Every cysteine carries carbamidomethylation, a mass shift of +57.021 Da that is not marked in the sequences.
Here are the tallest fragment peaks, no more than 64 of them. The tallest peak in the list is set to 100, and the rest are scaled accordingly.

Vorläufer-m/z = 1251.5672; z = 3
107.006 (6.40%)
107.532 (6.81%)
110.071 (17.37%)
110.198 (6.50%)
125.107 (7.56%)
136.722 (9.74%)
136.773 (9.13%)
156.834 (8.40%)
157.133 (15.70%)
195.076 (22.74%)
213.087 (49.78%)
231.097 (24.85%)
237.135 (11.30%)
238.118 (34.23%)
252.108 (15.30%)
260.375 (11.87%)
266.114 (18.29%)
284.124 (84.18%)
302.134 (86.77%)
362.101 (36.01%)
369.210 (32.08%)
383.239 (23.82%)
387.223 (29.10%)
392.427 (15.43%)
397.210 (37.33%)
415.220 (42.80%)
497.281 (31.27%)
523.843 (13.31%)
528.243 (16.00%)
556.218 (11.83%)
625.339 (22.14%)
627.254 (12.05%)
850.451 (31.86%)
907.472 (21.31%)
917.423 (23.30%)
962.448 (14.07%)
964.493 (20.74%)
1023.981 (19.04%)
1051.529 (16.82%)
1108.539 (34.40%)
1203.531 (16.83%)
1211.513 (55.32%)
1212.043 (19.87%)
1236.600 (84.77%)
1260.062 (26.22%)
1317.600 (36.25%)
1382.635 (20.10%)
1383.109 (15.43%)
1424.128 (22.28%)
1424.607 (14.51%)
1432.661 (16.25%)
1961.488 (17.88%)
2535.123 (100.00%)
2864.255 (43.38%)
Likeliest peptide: ETAIMDDLTEVLCSGAGGVHSGGSGDGAGSGGPGAQNHVK [highly likely, 90%]
Molecular formula: C151H242N48O60S2 | Monoisotopic mass: 3751.6802 Da | Precursor error: -0.1 ppm | Intensity explained: 73% | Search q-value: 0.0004
Identified fragments: 383.239 -> y3, 497.281 -> y4, 625.339 -> y5, 850.451 -> y8, 907.472 -> y9, 964.493 -> y10, 1051.529 -> y11, 1108.539 -> y12, 1236.600 -> y14, 917.423 -> y21++, 1023.981 -> y24++, 1211.513 -> y28++, 2535.123 -> y29, 1317.600 -> y30++, 2864.255 -> y32, 1432.661 -> y32++, 231.097 -> b2, 302.134 -> b3, 415.220 -> b4, 1424.128 -> y32-NH3++, 213.087 -> b2-H2O, 284.124 -> b3-H2O, 397.210 -> b4-H2O, 528.243 -> b5-H2O, 387.223 -> a4, 237.135 -> VH internal, 252.108 -> NH internal, 362.101 -> MDD internal, 110.071 -> imm(H)

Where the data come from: Proteolysis: trypsin. Recorded on Orbitrap Fusion Lumos.